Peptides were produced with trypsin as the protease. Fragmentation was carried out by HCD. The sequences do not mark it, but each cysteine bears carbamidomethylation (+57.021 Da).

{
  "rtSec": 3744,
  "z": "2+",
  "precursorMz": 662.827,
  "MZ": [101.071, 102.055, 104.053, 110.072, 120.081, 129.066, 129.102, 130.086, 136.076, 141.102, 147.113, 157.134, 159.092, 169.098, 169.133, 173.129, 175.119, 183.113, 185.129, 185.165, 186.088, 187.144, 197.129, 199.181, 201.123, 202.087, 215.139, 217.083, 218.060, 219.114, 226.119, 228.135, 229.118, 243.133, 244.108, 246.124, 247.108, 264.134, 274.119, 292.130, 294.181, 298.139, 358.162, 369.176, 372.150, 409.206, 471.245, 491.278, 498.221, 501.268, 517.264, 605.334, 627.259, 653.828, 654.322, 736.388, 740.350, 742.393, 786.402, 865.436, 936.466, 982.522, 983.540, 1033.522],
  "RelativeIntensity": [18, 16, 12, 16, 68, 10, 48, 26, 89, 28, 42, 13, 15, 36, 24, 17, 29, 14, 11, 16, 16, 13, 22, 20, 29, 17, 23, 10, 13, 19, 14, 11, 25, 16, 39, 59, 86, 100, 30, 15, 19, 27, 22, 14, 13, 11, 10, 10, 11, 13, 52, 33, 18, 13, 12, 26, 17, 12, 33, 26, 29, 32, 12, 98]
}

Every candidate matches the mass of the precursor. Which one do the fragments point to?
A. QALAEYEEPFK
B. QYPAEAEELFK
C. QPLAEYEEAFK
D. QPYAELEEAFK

It's B: QYPAEAEELFK.

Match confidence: 0.99
Peak assignments: 264.134 a2, 1033.522 y9, 136.076 imm(Y), 120.081 imm(F), 517.264 y9(2+), 129.102 y1-H2O, 147.113 y1, 169.098 internal-PA, 274.119 b2-H2O, 936.466 y8, 141.102 internal-PA-CO, 298.139 internal-PAE, 865.436 y7, 130.086 y1-NH3, 736.388 y6, 215.139 internal-EL-CO, 294.181 y2, 627.259 internal-PAEAEE, 101.071 a1, 102.055 imm(E), 243.133 internal-EL, 292.130 b2, 369.176 internal-PAEA, 498.221 internal-PAEAE
Probable co-eluting peptide: LDELLHPVFDK (2+), giving 229.118 b2, 358.162 b3, 409.206 y3, 471.245 b4, 605.334 y5, 742.393 y6